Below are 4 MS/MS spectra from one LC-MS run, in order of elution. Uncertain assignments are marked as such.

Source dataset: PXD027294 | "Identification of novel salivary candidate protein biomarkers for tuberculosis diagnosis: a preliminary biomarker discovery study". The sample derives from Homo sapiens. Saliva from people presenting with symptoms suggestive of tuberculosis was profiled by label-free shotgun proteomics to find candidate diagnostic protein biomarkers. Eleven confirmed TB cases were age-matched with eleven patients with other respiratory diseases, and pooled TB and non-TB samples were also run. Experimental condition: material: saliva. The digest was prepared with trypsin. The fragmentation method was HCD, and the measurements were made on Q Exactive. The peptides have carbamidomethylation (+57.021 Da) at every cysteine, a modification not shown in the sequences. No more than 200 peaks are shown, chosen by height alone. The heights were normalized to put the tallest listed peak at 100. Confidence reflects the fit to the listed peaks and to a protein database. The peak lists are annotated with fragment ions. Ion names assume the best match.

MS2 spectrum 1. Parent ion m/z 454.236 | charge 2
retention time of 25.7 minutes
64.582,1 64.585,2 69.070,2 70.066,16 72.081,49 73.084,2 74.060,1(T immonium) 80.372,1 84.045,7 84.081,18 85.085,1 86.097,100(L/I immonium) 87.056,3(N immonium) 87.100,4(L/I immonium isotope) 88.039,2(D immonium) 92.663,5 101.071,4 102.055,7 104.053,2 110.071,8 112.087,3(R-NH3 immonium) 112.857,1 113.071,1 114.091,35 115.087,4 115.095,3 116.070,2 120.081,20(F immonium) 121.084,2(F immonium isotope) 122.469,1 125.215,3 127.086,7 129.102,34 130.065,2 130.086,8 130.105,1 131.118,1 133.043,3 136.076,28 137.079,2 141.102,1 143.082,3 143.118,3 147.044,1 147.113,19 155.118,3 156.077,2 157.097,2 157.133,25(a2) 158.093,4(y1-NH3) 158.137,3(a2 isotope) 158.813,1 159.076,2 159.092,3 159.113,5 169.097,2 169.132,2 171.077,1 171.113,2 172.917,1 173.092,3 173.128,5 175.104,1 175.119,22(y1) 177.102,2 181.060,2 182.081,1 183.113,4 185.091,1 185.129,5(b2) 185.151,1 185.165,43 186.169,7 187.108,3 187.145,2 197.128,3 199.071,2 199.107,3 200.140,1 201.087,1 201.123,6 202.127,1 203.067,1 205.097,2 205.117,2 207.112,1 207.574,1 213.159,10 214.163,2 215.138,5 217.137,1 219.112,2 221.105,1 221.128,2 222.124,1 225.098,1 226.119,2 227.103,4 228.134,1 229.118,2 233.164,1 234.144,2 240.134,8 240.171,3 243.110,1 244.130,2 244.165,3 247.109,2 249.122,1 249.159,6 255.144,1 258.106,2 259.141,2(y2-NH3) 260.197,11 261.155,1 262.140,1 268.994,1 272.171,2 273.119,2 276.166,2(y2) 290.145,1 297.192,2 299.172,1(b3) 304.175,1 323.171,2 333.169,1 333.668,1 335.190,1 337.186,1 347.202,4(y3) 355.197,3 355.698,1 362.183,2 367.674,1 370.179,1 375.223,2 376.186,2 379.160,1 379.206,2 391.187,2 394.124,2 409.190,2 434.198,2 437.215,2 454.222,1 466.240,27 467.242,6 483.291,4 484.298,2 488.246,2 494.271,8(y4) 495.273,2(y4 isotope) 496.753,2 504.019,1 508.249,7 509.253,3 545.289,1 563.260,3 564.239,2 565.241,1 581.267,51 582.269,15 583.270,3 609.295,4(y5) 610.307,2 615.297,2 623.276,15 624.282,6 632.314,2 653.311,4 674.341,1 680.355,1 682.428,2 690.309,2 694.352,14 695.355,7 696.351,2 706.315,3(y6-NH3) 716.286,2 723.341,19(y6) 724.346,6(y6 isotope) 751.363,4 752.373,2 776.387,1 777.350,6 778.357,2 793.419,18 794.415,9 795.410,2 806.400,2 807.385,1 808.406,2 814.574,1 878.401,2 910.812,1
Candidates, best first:
* AINDFATR (prob. 90%)
Calculated monoisotopic mass: 906.4559 Da | Cleavages seen: 6 of 7 | Species: Homo sapiens | Measured neutral mass: 906.457 Da

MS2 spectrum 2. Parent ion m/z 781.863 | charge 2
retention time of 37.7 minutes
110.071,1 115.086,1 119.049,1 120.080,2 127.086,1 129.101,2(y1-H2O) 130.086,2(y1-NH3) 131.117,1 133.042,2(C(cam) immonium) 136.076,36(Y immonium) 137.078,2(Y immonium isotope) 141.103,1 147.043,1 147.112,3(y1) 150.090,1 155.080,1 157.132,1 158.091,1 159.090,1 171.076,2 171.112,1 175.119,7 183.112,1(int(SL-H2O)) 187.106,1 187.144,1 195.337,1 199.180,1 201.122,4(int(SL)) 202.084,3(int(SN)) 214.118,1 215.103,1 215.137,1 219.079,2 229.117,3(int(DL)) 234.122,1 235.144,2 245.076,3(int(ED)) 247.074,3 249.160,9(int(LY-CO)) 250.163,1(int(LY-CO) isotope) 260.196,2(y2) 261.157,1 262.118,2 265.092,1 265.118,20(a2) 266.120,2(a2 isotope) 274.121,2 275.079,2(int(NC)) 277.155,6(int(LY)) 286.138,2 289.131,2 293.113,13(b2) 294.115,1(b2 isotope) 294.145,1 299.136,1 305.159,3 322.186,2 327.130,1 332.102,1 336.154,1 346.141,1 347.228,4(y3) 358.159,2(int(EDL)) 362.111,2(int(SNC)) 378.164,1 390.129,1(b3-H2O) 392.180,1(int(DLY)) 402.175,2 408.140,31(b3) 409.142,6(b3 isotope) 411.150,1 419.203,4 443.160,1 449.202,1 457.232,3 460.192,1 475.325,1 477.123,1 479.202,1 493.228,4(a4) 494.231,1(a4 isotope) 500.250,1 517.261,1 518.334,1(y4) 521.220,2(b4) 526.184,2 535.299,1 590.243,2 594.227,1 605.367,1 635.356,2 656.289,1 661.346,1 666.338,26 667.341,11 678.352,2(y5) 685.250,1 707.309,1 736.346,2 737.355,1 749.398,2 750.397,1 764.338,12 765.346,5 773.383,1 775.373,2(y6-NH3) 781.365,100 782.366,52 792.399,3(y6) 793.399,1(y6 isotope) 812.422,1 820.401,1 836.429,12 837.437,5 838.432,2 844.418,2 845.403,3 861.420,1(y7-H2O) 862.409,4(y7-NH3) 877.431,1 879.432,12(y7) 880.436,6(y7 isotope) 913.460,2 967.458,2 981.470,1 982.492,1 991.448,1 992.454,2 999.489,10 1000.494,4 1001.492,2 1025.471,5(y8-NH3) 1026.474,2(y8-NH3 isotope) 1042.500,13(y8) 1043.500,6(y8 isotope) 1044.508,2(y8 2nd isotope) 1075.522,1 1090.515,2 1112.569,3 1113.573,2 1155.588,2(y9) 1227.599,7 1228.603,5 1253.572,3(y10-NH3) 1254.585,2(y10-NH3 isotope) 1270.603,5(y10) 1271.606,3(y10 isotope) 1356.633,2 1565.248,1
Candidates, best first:
* YEDLYSNCK[Carbamyl]SLK (prob. 85%)
Calculated monoisotopic mass: 1561.7083 Da | Cleavages seen: 10 of 11 | Species: Homo sapiens | Measured neutral mass: 1561.711 Da

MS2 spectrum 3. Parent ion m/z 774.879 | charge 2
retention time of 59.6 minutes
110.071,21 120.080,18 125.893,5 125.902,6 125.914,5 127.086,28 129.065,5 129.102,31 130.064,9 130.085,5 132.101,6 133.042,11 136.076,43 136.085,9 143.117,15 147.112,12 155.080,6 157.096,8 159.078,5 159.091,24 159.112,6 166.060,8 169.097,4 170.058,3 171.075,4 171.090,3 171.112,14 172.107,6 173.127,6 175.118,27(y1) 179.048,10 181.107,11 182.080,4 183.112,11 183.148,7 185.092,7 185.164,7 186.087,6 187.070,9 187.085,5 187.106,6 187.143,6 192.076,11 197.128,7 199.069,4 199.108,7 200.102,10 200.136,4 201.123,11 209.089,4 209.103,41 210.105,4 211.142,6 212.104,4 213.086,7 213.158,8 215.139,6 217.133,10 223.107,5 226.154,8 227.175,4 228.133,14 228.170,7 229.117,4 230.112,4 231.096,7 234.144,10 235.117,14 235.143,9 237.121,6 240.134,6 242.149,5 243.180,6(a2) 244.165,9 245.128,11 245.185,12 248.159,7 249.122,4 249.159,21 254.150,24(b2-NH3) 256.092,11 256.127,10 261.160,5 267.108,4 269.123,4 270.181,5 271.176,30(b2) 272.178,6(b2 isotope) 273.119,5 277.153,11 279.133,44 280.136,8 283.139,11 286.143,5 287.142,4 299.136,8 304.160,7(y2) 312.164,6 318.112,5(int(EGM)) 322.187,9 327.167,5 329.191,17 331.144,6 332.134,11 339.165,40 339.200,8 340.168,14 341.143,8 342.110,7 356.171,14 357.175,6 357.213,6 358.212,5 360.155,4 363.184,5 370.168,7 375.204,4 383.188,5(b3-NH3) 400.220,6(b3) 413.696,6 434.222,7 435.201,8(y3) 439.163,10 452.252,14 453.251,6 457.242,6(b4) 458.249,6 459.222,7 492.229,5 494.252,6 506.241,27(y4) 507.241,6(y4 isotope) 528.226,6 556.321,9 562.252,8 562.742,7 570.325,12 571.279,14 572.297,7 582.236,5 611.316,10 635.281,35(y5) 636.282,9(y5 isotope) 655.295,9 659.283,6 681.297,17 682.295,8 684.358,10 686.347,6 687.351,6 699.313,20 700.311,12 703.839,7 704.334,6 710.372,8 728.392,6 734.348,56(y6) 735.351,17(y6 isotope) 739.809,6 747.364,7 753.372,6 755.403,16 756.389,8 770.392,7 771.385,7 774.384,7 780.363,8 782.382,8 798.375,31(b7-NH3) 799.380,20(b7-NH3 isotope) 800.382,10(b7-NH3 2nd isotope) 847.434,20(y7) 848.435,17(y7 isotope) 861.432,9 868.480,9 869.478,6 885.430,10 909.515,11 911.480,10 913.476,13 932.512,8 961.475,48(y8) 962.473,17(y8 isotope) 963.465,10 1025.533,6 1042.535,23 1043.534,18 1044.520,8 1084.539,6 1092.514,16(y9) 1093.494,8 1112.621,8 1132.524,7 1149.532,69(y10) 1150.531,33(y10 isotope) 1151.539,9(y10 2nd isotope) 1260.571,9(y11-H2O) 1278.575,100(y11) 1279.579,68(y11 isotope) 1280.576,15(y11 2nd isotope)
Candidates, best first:
* VK[Carbamyl]EGMNIVEAMER (prob. 75%)
* [Carbamyl]-VKEGMNIVEAMER (prob. 10%)
Species: Homo sapiens | Measured neutral mass: 1547.743 Da

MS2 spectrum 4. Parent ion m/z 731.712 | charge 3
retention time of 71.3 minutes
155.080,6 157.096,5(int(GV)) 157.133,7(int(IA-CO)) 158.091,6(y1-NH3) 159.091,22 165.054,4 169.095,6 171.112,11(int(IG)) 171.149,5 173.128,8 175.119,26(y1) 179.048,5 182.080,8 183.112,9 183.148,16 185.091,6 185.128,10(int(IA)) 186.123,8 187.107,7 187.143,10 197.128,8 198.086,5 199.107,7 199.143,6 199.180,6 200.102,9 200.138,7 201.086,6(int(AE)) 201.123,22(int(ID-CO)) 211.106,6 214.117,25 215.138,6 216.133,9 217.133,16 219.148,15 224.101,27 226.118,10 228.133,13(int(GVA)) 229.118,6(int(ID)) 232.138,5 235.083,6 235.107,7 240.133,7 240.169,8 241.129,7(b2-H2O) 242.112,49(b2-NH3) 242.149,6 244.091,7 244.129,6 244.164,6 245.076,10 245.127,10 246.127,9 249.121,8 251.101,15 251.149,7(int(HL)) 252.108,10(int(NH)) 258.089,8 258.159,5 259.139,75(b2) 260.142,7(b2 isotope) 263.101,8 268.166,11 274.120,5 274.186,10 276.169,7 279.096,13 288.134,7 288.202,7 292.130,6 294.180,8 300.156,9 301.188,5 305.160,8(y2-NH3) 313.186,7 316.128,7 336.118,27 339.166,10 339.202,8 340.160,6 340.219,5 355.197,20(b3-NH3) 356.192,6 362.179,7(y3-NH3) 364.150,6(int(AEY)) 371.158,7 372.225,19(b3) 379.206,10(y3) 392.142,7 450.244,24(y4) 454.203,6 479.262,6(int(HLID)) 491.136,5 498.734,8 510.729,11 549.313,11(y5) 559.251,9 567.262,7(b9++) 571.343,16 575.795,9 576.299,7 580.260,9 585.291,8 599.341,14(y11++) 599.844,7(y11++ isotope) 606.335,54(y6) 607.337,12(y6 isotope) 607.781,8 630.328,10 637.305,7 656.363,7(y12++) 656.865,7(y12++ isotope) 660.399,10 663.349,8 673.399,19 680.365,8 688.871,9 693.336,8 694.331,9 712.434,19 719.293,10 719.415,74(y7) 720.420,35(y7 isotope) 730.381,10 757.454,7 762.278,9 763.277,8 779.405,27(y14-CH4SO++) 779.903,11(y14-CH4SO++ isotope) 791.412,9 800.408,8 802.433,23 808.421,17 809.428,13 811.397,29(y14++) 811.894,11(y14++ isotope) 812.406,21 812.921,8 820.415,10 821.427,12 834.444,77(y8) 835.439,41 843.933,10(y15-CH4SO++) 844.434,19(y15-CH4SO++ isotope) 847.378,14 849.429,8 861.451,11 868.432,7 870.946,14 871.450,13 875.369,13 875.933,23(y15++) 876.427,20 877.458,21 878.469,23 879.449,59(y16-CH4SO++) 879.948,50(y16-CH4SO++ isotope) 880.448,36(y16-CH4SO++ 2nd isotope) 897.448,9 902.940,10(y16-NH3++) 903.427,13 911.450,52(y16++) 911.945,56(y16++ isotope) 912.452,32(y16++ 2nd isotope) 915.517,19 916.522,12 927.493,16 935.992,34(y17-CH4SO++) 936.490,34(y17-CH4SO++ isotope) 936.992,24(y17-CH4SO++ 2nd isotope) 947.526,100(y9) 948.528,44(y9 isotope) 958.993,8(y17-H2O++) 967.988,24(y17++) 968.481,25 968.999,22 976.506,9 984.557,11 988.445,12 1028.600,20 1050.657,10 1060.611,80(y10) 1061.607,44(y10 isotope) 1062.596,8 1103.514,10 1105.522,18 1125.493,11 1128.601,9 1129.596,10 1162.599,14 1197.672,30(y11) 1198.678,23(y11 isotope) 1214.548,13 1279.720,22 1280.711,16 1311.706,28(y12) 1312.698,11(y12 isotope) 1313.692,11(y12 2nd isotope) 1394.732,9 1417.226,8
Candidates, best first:
* SK[Carbamyl]IAEYM[Oxidation]NHLIDIGVAGFR (prob. 90%)
Calculated monoisotopic mass: 2192.1048 Da | Cleavages seen: 15 of 18 | Measured neutral mass: 2192.114 Da